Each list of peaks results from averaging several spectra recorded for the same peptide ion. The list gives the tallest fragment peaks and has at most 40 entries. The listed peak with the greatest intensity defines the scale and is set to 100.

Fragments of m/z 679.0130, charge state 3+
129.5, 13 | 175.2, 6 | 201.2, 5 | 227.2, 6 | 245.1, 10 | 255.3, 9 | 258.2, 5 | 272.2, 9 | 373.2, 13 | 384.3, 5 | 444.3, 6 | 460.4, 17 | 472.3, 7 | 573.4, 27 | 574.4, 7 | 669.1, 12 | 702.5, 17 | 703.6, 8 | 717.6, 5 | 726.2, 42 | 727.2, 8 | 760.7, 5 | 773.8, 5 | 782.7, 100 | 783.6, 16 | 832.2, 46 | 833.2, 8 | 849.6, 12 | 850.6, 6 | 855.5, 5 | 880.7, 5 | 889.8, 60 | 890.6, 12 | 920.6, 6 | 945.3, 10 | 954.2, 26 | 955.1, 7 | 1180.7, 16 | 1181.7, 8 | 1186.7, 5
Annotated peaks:
m/z 175.2: y1
m/z 255.3: y2-NH3
m/z 258.2: b3
m/z 272.2: y2
m/z 373.2: b4 or y3
m/z 444.3: a5
m/z 460.4: y4
m/z 472.3: b5
m/z 573.4: y5
m/z 574.4: y5 iso1
m/z 669.1: y11^2+
m/z 702.5: y6
m/z 703.6: y6 iso1
m/z 726.2: y12^2+
m/z 782.7: y13^2+
m/z 832.2: y14^2+ or b15^2+
m/z 849.6: y7
m/z 850.6: y7 iso1
m/z 855.5: b8
m/z 880.7: y15-H2O^2+
m/z 889.8: y15^2+
m/z 920.6: y8
m/z 945.3: y16-H2O^2+
m/z 954.2: y16^2+
m/z 1180.7: y10
m/z 1181.7: y10 iso1
m/z 1186.7: b11
Call: GAEDVLNRPYAFELSTPR - near certain
Molecular formula: C90H139N25O29 | Calculated monoisotopic mass: 2034.0171 Da

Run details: The sample was taken from Zea mays. The data were collected using HCD fragmentation. Fragments were measured at unit resolution, so match them within 0.5 m/z.